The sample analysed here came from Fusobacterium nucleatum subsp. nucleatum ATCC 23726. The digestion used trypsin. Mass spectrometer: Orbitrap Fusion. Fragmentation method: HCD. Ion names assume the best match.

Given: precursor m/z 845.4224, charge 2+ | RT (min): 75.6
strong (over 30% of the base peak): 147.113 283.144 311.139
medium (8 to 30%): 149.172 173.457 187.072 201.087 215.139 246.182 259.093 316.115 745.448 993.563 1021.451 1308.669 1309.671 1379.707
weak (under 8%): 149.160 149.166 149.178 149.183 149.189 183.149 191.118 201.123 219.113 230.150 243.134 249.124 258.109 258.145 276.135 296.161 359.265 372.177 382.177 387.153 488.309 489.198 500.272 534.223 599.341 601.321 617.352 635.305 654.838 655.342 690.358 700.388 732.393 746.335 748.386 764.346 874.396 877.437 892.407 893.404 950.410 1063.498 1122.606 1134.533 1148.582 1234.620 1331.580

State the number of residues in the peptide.
Residue count: 14.

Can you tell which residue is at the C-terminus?
Lysine (K).

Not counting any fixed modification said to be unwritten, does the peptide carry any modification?
None to report.

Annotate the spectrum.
{"147.113": "y1 +K", "246.182": "y2 +V", "359.265": "y3 +I", "488.309": "y4 +E", "617.352": "y5 +E", "745.448": "y6 +K", "993.563": "y8 +FT", "1122.606": "y9 +E", "1308.669": "y11 +GE", "654.838": "y11(2+)", "1379.707": "y12 +A", "690.358": "y12(2+)", "311.139": "b2 +YF", "382.177": "b3 +A", "1331.580": "b11", "599.341": "y5-18", "1234.620": "y10-17", "283.144": "a2", "187.072": "int. GE", "191.118": "int. FA-28", "215.139": "int. EI-28", "219.113": "int. FA", "230.150": "int. TK", "243.134": "int. EI", "249.124": "int. FT", "258.109": "int. AGE", "258.145": "int. KE", "259.093": "int. EE", "276.135": "int. FAG", "316.115": "int. GEE", "372.177": "int. EEI", "387.153": "int. AGEE", "500.272": "int. KEEI", "655.342": "y11(2+)+i", "1309.671": "y11+i"}

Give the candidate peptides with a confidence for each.
YFAGEEFTKEEIVK - high

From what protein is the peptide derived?
Elongation factor G (fusA, D5REM4), residues 225 to 238.

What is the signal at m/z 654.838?
The peak at m/z 654.838 belongs to y11(2+), i.e. the last 11 residues (GEEFTKEEIVK), charge 2+.